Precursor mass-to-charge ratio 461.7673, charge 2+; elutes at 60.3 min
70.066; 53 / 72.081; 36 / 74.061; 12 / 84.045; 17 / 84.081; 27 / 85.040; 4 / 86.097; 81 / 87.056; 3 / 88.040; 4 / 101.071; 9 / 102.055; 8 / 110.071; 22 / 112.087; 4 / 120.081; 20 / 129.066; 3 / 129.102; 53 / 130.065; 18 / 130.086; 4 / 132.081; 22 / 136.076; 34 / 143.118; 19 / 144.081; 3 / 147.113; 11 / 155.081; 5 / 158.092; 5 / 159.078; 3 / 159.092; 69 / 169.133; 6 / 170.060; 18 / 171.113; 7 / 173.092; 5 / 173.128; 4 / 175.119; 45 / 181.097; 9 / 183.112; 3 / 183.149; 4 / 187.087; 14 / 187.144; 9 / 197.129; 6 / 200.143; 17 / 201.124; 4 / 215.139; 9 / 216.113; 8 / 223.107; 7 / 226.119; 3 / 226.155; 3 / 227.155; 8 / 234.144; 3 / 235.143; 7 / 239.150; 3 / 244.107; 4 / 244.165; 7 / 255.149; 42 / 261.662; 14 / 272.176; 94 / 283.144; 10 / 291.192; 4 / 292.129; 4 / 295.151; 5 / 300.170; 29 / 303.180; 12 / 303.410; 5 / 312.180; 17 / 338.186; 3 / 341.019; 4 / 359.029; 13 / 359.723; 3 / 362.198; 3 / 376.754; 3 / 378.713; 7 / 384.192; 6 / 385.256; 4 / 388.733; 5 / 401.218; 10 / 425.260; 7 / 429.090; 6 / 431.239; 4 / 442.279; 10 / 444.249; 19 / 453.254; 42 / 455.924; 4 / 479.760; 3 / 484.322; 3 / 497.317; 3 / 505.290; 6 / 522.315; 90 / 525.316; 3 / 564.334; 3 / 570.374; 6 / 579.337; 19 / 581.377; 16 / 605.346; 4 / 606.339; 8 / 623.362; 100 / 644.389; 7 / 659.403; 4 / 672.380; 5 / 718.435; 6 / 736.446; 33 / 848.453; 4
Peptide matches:
1. WLTPLHR	99%
Modified residues: none
Molecular formula: C44H67N13O9
Theoretical neutral mass: 921.5185 Da
Intensity explained: 54%
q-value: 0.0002
Neutral mass: 921.520 Da
Order taken from the database: none
Peak annotations:
  70.066 immonium P
  74.061 immonium T
  86.097 immonium L/I
  110.071 immonium H
  112.087 immonium R-NH3
  158.092 y1-NH3+
  159.092 immonium W
  175.119 y1+
  187.144 int. LT-CO
  197.129 int. LT-H2O
  215.139 int. LT
  261.662 y4++
  272.176 a2+
  295.151 y2-NH3+
  300.170 b2+
  303.180 y5-H2O++
  312.180 y2+
  359.723 y6-H2O++
  401.218 b3+
  425.260 y3+
  453.254 prec-NH3++
  505.290 y4-NH3+
  522.315 y4+
  605.346 y5-H2O+
  606.339 y5-NH3+
  623.362 y5+
  718.435 y6-H2O+
  736.446 y6+

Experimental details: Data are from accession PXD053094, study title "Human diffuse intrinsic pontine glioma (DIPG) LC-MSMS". The sample under study is from Homo sapiens. Proteolytic enzyme: trypsin. Fragmentation was carried out by HCD, with Q Exactive HF as the instrument.